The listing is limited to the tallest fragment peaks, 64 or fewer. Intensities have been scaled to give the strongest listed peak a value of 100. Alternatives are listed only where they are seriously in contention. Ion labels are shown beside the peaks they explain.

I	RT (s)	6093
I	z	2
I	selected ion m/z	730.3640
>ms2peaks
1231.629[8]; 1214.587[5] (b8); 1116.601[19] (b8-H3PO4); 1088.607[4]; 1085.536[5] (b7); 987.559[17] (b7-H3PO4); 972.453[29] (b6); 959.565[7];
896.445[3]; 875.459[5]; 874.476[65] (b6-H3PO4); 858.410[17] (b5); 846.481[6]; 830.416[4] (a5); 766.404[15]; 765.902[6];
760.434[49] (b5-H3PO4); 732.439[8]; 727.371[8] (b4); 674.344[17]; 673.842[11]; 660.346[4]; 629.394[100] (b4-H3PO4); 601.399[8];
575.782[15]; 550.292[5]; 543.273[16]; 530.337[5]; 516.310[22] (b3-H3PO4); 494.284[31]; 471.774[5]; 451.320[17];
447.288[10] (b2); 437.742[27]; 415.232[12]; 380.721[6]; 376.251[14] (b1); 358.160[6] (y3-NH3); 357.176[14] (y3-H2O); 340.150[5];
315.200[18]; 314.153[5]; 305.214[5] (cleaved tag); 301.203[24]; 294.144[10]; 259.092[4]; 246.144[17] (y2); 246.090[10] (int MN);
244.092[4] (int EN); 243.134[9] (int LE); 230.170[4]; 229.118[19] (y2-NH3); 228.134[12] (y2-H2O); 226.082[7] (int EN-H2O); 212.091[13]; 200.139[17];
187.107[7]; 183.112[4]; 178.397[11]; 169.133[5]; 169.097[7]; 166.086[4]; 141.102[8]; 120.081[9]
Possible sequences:
- (+304.21)-AAS(+79.97)LMNLENI, very strong
Modifications: a TMTpro tag on the N-terminus and phosphorylation on S3; Molecular formula: C53[13C]7H104N13[15N]2O22PS; Calculated monoisotopic mass: 1458.7114 Da; Mass error: +1.4 ppm; Backbone bonds with an ion: 7 of 9; Source protein: Sodium channel and clathrin linker 1 (SCLT1, Q96NL6); Residues: 679-688; Protein's organism: Homo sapiens; Measured neutral mass: 1458.713 Da; Residues the ladder does not order: S3-L4, N9-I10

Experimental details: In terms of species, the sample is from Homo sapiens. The proteins were cleaved with trypsin. Instrument = Orbitrap Fusion Lumos; fragmentation = HCD.